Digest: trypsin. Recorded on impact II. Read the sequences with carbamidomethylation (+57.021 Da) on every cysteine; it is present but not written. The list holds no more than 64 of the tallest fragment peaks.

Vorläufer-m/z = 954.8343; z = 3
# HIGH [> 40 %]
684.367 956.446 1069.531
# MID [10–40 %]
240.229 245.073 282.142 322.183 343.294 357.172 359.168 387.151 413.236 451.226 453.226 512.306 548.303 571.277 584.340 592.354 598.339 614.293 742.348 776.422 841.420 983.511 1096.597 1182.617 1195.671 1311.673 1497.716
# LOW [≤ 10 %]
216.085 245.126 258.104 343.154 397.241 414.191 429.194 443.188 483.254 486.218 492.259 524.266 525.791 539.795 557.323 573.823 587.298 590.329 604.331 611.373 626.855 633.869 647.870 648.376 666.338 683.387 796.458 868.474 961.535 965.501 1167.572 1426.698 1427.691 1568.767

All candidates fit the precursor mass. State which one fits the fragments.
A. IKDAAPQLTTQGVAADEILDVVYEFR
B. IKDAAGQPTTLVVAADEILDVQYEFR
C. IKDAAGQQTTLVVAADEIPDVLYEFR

Answer: B
Tally of matched b and y ions: 4 for A, 21 for B and 5 for C.

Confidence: secure
Annotated peaks: y2 = 322.183, internal-AADE = 387.151, internal-ADEI = 429.194, y3 = 451.226, b10-H2O++ = 483.254, b10++ = 492.259, internal-PTTLV = 512.306, b11-H2O++ = 539.795, b12++ = 598.339, internal-PTTLVV = 611.373, y4 = 614.293, b13++ = 647.870, b13++ M+1 = 648.376, b14++ = 683.387, b7 = 684.367, y5 = 742.348, b16++ = 776.422, y6 = 841.420, y7 = 956.446, b10-H2O = 965.501, b10 = 983.511, y8 = 1069.531, b11 = 1096.597, y9 = 1182.617, b12 = 1195.671, y10 = 1311.673, y11 = 1426.698, y11 M+1 = 1427.691, y12 = 1497.716, y13 = 1568.767